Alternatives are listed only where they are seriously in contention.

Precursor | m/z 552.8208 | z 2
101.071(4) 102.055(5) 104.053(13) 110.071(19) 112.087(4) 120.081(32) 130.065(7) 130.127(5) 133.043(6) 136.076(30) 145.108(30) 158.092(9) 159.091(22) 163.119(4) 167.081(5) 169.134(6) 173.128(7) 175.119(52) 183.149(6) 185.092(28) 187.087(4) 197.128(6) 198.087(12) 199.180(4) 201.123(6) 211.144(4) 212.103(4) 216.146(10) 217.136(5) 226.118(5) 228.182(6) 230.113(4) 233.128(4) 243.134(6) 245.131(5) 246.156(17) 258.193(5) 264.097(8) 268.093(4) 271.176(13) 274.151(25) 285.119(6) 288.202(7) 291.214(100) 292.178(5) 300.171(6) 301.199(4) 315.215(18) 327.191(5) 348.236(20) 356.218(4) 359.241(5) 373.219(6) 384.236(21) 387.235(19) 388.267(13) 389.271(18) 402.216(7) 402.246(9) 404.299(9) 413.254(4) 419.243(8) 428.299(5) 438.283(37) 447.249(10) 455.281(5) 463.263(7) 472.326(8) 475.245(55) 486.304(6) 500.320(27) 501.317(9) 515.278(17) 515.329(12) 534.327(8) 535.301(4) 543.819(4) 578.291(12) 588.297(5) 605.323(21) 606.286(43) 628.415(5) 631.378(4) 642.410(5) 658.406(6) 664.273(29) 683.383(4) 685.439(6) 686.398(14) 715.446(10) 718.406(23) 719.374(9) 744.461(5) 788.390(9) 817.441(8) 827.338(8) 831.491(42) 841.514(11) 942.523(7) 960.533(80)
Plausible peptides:
  [iTRAQ4plex]-ELLWMLR | 0.99
Calculated monoisotopic mass: 1103.6283 Da
Precursor error: -1.2 ppm
Share of listed intensity explained: 30%
Backbone bonds with an ion: 6 of 6
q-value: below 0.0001
Source protein: Izumo sperm-egg fusion protein 1 (Izumo1, Q9D9J7)
Residues: 110-116
Interpreted peaks: immonium E = 102.055, immonium M = 104.053, immonium R-NH3 = 112.087, whole tag = 145.108, y1-NH3 = 158.092, immonium W = 159.091, y1 = 175.119, a1 = 246.156, y2-NH3 = 271.176, b1 = 274.151, y2 = 288.202, a2 = 359.241, b2 = 387.235, y3-NH3 = 402.216, int(LLW) = 413.254, y3 = 419.243, a3 = 472.326, b3 = 500.320, precursor-H2O^2+ = 543.819, y4-NH3 = 588.297, y4 = 605.323, a4 = 658.406, b4 = 686.398, y5 = 718.406, b5 = 817.441, y6 = 831.491

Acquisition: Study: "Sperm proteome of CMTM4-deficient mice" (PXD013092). Sample from Mus musculus. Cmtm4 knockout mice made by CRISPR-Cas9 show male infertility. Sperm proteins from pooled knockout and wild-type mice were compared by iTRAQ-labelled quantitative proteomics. Conditions of this sample: material: sperm; itraq mix: Cmtm4 knockout and wild type. Proteins were subjected to digestion with trypsin. Instrument: Q Exactive.